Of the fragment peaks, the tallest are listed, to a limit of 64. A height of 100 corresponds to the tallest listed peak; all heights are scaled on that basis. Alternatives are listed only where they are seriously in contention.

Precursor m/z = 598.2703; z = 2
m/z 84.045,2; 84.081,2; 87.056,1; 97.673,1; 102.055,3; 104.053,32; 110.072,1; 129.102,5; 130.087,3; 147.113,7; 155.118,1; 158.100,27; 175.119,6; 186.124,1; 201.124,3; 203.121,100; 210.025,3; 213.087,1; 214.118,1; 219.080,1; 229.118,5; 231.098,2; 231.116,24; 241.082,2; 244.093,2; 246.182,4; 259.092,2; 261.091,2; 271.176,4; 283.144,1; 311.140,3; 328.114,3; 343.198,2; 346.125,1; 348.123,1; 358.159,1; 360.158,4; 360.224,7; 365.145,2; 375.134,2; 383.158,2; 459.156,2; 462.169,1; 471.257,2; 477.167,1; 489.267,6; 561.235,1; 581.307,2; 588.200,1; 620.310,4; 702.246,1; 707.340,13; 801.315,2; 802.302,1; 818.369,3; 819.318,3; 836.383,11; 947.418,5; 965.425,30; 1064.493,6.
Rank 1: MVEESMENVK
Confidence: 0.99
PTMs: none | Elemental formula: C48H82N12O19S2 | Theoretical neutral mass: 1194.5261 Da | Precursor mass error: -0.0 ppm | Intensity explained: 83% | From protein: Large ribosomal subunit protein uL29m (LtaPh_0402500, A0A640K7U3) | Order not shown by the fragments: none
Marked peaks: 84.045: immonium E-H2O, 84.081: immonium K-NH3, 87.056: immonium N, 102.055: immonium E, 104.053: immonium M, 129.102: y1-H2O, 130.087: y1-NH3, 147.113: y1, 186.124: internal-NV-CO, 201.124: internal-VE-CO, 203.121: a2, 214.118: internal-NV, 219.080: internal-SM, 229.118: internal-VE, 231.098: internal-EE-CO, 231.116: b2, 241.082: internal-EE-H2O, 244.093: internal-EN, 246.182: y2, 259.092: internal-EE, 261.091: internal-ME, 328.114: internal-EES-H2O, 343.198: y3-NH3, 346.125: internal-EES, 348.123: internal-ESM, 358.159: internal-VEE, 360.158: b3, 360.224: y3, 375.134: internal-MEN, 462.169: internal-SMEN, 471.257: y4-H2O, 477.167: internal-EESM, 489.267: y4, 620.310: y5, 707.340: y6, 818.369: y7-H2O, 836.383: y7, 947.418: y8-H2O, 965.425: y8, 1064.493: y9

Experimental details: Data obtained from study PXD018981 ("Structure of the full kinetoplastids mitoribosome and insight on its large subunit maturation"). Species in the dataset: Leishmania tarentolae and Trypanosoma cruzi cruzi. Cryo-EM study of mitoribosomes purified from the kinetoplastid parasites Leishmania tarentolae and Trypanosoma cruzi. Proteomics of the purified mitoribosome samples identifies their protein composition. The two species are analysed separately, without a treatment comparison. The protease here was trypsin. The peptides were measured on Q Exactive.